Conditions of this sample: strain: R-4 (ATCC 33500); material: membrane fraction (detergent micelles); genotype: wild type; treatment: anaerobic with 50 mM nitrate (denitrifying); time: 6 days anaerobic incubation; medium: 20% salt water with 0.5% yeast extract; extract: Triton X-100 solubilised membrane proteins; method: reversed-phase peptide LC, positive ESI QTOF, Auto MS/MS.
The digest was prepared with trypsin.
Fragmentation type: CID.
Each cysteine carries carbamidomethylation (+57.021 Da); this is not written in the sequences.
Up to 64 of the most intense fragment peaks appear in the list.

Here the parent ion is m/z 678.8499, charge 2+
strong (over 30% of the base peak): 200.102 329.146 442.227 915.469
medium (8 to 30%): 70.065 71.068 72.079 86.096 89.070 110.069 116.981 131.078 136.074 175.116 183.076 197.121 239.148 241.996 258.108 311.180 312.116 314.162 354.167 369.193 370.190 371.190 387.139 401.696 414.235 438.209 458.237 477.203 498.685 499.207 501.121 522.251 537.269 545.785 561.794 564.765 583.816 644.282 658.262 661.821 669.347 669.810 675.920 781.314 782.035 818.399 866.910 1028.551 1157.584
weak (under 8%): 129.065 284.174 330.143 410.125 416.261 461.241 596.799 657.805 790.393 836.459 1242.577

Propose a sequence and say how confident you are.
AQELPWDTLQR, probability 0.99

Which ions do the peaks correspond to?
ion	m/z
y1	175.116
y3	416.261
y7	915.469
y7^2	458.237
y8	1028.551
y9	1157.584
b2	200.102
b3	329.146
b4	442.227
b2-17	183.076
b3-17	312.116
b5-17	522.251
a4	414.235
int. QE	258.108
int. QEL	371.190
imm P	70.065
imm L/I	86.096

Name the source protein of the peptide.
GMP synthase [glutamine-hydrolyzing] subunit B (guaA, I3R7W0), residues 265 to 275.

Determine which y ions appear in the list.
y1, y3, y7, y8 and y9.

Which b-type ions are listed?
b2, b3 and b4.